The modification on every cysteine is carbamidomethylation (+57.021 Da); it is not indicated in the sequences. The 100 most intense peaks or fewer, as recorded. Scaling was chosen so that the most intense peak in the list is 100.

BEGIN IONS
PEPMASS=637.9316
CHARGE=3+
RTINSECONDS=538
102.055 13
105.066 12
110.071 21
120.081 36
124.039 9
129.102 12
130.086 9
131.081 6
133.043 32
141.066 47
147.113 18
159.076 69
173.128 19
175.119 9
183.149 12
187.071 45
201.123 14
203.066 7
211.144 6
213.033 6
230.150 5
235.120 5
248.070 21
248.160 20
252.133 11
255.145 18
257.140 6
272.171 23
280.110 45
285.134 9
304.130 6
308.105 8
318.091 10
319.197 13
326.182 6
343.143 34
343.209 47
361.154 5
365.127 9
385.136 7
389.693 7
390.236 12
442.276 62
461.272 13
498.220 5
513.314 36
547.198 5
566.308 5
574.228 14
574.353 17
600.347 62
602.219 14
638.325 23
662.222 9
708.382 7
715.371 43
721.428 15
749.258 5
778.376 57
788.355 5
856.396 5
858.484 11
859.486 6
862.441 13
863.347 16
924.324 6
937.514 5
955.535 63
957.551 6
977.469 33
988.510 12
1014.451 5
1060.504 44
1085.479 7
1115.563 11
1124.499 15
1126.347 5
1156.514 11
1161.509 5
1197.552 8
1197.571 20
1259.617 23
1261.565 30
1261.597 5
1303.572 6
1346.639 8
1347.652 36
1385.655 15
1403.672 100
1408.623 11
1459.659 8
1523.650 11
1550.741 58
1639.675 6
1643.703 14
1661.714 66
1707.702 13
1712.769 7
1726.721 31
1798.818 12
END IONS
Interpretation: GESDDFHM[+15.9949]DFDSAVAPR, probability 99%
Modified residues: oxidation on M8 | Calculated monoisotopic mass: 1910.7741 Da | Bonds covered: 14 of 16 | Residues the ladder does not order: G1-E2, S3-D4
Fragment matches:
a2+: 159.076
y15-CH4SO+: 1661.714
y6+: 600.347
y4+: 442.276
y3+: 343.209
b2+: 187.071
y10-CH4SO+: 1060.504
y7+: 715.371
y5+: 513.314
imm F: 120.081
y9+: 977.469
y11+: 1261.565
y2+: 272.171
imm H: 110.071
y2-NH3+: 255.145
y10+: 1124.499
imm E: 102.055
y8+: 862.441
y15-H2O+: 1707.702
y12+: 1408.623
y13+: 1523.650
int(SDD): 318.091
y1+: 175.119
y13-CH4SO+: 1459.659
y3-NH3+: 326.182
int(DFHM[+15.9949]): 547.198

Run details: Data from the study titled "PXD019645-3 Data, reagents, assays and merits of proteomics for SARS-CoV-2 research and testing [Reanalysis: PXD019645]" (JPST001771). Proteins were proteolysed with trypsin. The experiment used Orbitrap Fusion Lumos as its mass spectrometer.